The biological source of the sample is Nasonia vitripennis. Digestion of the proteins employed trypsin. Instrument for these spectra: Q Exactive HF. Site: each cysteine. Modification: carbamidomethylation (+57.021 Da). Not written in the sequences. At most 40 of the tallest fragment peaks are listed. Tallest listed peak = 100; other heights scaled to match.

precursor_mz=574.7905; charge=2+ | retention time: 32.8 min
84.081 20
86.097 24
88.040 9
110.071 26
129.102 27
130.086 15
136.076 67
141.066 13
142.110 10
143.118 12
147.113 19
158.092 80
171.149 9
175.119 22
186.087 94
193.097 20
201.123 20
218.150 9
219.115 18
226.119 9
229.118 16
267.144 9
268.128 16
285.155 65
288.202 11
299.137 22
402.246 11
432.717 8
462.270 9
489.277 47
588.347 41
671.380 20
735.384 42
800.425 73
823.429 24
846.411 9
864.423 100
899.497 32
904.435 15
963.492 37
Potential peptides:
1. NAVEM(+15.99)VSNIR [99%]
Molecular formula: C46H81N15O17S; Explained intensity: 69%; Cleavages seen: 8 of 9; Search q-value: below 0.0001; Organism: Nasonia vitripennis; Observed mass: 1147.566 Da
Peak assignments: 864.42 is y7 | 186.09 is b2 | 158.09 is a2 | 800.43 is y7-64 | 285.16 is b3 | 489.28 is y4 | 735.38 is y6 | 588.35 is y5 | 963.49 is y8 | 899.50 is y8-64 | 86.10 is imm(L/I) | 175.12 is y1 | 201.12 is internal-VE-28 | 671.38 is y6-64 | 229.12 is internal-VE | 268.13 is b3-17 | 402.25 is y3 | 288.20 is y2 | 267.14 is b3-18 | 846.41 is y7-18 | 432.72 is y7^2